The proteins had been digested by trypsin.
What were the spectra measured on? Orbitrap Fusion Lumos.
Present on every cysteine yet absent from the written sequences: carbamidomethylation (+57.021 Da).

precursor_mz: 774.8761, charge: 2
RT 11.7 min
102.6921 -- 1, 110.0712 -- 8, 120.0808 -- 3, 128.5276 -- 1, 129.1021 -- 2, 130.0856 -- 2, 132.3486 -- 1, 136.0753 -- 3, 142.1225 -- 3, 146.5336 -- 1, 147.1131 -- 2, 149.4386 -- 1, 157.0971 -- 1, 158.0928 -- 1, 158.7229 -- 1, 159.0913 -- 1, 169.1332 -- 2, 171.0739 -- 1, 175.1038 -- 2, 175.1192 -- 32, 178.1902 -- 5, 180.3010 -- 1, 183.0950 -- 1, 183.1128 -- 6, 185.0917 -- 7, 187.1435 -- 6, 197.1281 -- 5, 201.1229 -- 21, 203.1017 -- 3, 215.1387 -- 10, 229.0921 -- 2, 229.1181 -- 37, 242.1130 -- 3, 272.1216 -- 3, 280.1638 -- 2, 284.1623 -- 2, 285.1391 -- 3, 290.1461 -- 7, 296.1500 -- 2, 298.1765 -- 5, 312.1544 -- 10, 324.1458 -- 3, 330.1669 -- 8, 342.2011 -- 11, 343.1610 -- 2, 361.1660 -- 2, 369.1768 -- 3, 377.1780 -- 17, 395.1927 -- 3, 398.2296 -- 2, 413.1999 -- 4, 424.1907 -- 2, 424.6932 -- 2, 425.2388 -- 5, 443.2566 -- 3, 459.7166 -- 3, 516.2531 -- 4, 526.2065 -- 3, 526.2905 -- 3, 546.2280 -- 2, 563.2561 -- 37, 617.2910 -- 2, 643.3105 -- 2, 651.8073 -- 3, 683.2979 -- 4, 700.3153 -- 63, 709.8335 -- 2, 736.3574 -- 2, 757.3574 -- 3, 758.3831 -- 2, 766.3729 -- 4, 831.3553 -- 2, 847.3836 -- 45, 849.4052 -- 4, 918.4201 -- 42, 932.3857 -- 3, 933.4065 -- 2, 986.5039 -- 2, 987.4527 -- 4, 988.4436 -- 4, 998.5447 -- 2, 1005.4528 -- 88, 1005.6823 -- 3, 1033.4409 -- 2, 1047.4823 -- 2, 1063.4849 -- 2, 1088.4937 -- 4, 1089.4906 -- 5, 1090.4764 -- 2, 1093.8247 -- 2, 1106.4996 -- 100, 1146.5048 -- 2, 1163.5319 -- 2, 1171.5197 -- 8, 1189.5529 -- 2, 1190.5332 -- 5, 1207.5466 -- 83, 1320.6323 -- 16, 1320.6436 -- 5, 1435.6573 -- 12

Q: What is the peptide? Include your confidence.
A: LDLTTSAFHWSDR
Match confidence: 0.99

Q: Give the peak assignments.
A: 175.12: y1, 290.15: y2, 377.18: y3, 563.26: y4, 700.32: y5, 847.38: y6, 424.19: y6^2+, 918.42: y7, 459.72: y7^2+, 1005.45: y8, 1106.50: y9, 1207.55: y10, 1320.63: y11, 1435.66: y12, 229.12: b2, 342.20: b3, 158.09: y1-17, 546.23: y4-17, 1088.49: y9-18, 425.24: b4-18, 526.29: b5-18, 201.12: a2, 185.09: int. TT-18, 187.14: int. LT-28, 197.13: int. LT-18, 203.10: int. TT, 215.14: int. LT, 296.15: int. HW-28, 312.15: int. DLT-18, 324.15: int. HW, 330.17: int. DLT, 526.21: int. HWSD, 110.07: H immonium, 120.08: F immonium, 159.09: W immonium, 1089.49: y9-18 isotope

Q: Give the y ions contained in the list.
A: y1, y2, y3, y4, y5, y6, y7, y8, y9, y10, y11 and y12.

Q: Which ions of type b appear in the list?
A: b2 and b3.